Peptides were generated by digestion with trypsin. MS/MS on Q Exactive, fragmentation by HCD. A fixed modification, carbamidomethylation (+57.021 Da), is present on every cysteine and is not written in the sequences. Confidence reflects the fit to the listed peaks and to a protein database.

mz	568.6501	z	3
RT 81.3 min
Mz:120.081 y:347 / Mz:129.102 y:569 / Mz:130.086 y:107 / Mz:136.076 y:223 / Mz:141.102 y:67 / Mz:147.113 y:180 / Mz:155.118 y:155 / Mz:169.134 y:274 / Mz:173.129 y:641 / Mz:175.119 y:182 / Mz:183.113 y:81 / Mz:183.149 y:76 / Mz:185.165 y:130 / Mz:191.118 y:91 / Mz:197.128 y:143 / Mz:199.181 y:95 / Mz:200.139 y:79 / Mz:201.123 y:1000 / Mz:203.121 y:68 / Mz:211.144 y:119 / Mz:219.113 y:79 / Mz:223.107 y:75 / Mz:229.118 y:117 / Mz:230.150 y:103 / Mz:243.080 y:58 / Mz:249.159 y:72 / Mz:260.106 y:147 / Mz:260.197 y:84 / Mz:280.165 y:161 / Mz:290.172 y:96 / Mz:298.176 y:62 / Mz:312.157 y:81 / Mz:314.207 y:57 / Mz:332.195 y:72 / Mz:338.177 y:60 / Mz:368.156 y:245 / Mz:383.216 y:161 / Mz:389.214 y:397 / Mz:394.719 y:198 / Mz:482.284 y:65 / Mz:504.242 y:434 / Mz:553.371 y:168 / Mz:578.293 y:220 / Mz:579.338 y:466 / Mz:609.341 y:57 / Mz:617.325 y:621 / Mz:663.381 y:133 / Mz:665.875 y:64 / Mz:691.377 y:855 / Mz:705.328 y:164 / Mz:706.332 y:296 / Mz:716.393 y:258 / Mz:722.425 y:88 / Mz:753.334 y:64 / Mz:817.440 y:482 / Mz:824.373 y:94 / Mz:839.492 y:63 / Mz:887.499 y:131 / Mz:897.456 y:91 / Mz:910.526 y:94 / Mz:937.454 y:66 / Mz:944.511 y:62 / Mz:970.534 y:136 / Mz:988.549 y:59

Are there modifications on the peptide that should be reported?
Yes, the peptide has deamidation on N12.

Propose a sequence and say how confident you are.
  TEHPLLPVTVIN[Deamidated]GGQK	confident

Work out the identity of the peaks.
147.113: y1
332.195: y3
389.214: y4
504.242: y5
617.325: y6
716.393: y7
817.440: y8
368.156: b3
578.293: b5
691.377: b6
394.719: b7^2
887.499: b8
988.549: b9
129.102: y1-H2O
130.086: y1-NH3
970.534: b9-H2O
663.381: a6
280.165: internal PVT-H2O
298.176: internal PVT
314.207: internal TVI

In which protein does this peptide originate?
Gelsolin-like domain-containing protein (NEMVEDRAFT_v1g243391, A7S7K4), residues 343 to 358.

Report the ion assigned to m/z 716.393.
The peak at m/z 716.393 belongs to y7, i.e. the last 7 residues (VINGGQK), charge 1+.

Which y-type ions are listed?
y1, y3, y4, y5, y6, y7 and y8.